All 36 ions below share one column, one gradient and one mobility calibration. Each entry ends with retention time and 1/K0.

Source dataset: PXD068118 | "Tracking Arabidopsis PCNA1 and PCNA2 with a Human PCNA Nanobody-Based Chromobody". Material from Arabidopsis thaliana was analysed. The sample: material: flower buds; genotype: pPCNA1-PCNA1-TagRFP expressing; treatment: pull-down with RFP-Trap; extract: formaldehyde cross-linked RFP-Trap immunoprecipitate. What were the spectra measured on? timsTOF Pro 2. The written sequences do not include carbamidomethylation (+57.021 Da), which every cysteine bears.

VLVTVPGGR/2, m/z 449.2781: 28.0 min, 1/K0 0.791
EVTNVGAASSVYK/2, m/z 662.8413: 20.7 min, 1/K0 0.935
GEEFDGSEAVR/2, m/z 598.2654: 16.9 min, 1/K0 0.881
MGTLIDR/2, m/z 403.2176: 21.9 min, 1/K0 0.771
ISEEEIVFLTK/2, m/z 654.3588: 56.5 min, 1/K0 0.949
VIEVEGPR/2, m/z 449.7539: 19.1 min, 1/K0 0.809
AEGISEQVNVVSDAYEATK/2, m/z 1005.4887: 47.0 min, 1/K0 1.190
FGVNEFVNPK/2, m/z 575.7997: 42.6 min, 1/K0 0.908
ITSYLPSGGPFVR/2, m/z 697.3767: 52.6 min, 1/K0 0.984
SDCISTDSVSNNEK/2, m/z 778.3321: 13.7 min, 1/K0 1.002
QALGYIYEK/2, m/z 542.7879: 29.2 min, 1/K0 0.888
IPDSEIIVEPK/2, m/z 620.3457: 37.4 min, 1/K0 0.928
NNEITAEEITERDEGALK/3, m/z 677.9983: 32.9 min, 1/K0 0.923
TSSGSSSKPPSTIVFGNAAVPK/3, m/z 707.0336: 39.0 min, 1/K0 0.862
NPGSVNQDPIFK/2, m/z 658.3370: 29.5 min, 1/K0 0.942
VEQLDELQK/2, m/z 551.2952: 21.6 min, 1/K0 0.876
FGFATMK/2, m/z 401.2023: 35.2 min, 1/K0 0.753
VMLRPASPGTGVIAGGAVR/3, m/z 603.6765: 37.4 min, 1/K0 0.848
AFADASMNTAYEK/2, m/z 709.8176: 24.4 min, 1/K0 0.978
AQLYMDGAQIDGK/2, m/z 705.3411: 31.1 min, 1/K0 0.980
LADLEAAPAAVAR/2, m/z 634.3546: 35.1 min, 1/K0 0.929
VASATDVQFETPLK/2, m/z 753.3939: 43.2 min, 1/K0 1.006
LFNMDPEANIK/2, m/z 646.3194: 47.0 min, 1/K0 0.945
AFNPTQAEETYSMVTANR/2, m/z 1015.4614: 49.6 min, 1/K0 1.153
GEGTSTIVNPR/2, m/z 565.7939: 15.9 min, 1/K0 0.919
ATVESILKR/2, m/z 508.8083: 25.2 min, 1/K0 0.857
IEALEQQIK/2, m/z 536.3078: 25.5 min, 1/K0 0.861
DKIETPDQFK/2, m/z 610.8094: 19.7 min, 1/K0 0.911
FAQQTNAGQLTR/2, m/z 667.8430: 15.9 min, 1/K0 0.950
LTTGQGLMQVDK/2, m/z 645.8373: 29.4 min, 1/K0 0.942
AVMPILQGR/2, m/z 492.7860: 41.1 min, 1/K0 0.826
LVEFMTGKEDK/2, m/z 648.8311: 27.0 min, 1/K0 0.983
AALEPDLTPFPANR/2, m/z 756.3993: 52.4 min, 1/K0 1.031
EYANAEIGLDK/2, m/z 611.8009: 25.3 min, 1/K0 0.918
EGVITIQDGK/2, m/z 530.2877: 23.5 min, 1/K0 0.834
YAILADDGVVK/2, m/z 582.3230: 39.6 min, 1/K0 0.898